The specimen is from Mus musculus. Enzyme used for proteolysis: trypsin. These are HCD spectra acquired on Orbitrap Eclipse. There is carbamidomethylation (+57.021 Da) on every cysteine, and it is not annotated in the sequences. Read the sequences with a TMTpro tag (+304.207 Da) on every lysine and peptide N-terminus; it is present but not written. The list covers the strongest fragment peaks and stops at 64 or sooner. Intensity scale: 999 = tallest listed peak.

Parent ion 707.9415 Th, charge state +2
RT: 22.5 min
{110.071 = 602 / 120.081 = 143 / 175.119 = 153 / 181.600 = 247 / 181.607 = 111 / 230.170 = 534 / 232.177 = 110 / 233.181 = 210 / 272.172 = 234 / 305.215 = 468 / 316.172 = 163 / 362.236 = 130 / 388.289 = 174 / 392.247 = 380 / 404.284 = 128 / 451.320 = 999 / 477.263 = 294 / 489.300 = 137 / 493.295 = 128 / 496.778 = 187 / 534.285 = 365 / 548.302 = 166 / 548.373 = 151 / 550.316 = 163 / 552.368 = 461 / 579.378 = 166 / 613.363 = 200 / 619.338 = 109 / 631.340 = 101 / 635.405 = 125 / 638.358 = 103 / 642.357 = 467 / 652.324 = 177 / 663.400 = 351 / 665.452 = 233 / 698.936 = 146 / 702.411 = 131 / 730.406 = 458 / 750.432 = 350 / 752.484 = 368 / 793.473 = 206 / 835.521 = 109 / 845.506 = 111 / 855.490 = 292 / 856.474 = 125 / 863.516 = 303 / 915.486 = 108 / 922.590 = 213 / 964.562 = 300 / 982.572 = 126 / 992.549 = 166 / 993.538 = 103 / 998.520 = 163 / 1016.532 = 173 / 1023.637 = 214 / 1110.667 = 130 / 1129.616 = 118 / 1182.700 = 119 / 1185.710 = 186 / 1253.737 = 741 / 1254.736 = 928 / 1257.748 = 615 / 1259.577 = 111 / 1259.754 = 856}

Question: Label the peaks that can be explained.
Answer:
cleaved tag	305.215
b1	392.247
y1	451.320
b2	493.295
b3	550.316
y2	552.368
a4	635.405
b4	663.400
y3	665.452
prec-H2O^2	698.936
b5	750.432
y4	752.484
a6	835.521
b6-H2O	845.506
b6	863.516
y6	922.590
b7	964.562
y7	1023.637

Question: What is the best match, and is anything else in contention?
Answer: STGLSLTK
Confidence: 99%
Not ruled out: none close